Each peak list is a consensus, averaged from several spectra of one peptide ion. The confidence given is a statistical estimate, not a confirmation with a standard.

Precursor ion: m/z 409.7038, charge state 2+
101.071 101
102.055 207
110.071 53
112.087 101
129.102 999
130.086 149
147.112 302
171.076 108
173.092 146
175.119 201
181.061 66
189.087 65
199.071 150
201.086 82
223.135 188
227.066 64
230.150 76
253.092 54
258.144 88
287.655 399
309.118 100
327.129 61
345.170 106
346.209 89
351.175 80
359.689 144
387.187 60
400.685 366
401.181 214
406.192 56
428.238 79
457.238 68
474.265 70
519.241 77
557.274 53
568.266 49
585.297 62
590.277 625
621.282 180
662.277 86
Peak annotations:
* 147.112 = y1
* 346.209 = y3
* 474.265 = y4
* 345.170 = y6²⁺
* 129.102 = y1-H2O
* 130.086 = y1-NH3
* 258.144 = y2-NH3
* 457.238 = y4-NH3
* 585.297 = y5-NH3
* 199.071 = b2-H2O
* 327.129 = b3-H2O
* 102.055 = a1
* 189.087 = a2
* 400.685 = p-H2O²⁺
* 401.181 = p-NH3²⁺
* 101.071 = imm. Q
Candidates:
1. ESQQAQK (99%)
PTMs: none | Chemical formula: C32H55N11O14 | Calculated mass: 817.3930 Da | Intensity explained: 50% | Protein's organism: Escherichia coli | Order not fixed by the main ion series: S2-Q3, A5-Q6

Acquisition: Sample: Escherichia coli. Fragmentation = HCD.